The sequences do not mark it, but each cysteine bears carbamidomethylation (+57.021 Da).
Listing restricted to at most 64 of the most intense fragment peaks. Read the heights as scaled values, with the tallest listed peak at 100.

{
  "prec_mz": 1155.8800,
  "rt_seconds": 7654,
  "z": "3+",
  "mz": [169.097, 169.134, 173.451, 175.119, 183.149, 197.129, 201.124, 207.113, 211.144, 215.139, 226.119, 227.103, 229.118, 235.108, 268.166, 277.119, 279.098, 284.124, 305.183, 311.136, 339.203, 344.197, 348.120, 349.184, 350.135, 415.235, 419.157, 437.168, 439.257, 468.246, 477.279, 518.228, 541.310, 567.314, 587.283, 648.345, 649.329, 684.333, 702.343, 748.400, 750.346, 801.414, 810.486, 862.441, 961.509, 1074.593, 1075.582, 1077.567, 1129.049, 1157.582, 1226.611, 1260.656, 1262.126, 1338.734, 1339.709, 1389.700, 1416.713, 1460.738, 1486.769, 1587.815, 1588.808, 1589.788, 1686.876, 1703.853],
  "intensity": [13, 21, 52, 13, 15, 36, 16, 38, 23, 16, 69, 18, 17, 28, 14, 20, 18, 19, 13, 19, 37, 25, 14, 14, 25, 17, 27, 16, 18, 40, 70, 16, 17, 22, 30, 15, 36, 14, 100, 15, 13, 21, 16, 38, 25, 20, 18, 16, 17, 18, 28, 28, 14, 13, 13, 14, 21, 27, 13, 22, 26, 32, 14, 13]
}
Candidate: AYDSVEFMAPVFAGDYIEAEGEIVNVGN(+0.98)SSRK
Confidence in the match: probable, 90%
Theoretical neutral mass: 3464.6082 Da
Precursor mass error: +2.9 ppm
Bond coverage: 15 of 31
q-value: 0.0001
From protein: 3-aminobutyryl-CoA ammonia lyase (kal, Q8RHX1)
Protein positions: 50-81
Species: Fusobacterium nucleatum
Measured neutral mass: 3464.618 Da
Order not shown by the fragments: A1-Y2, V5-M8, P10-I17, G21-E22, G27-N28, S29-K32
Marked peaks:
y4: 477.279
y6: 649.329
y7: 748.400
y8: 862.441
y9: 961.509
y10: 1074.593
y12: 1260.656
y13: 1389.700
y14: 1460.738
y15: 1589.788
y23++: 1226.611
y24++: 1262.126
b2: 235.108
b3: 350.135
b4: 437.168
b4-H2O: 419.157
b5-H2O: 518.228
a2: 207.113
APV internal: 268.166
PVF internal: 344.197
APVF internal: 415.235
PVFAGD internal: 587.283

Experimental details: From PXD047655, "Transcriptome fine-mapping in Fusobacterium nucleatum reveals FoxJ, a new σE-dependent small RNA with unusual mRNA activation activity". The sample analysed here came from Fusobacterium nucleatum subsp. nucleatum ATCC 23726. Recorded for this sample: strain: ATCC 23726; material: cells; genome: NZ_CP028109.1. Protease for the digest: trypsin. Measured on Orbitrap Fusion (HCD).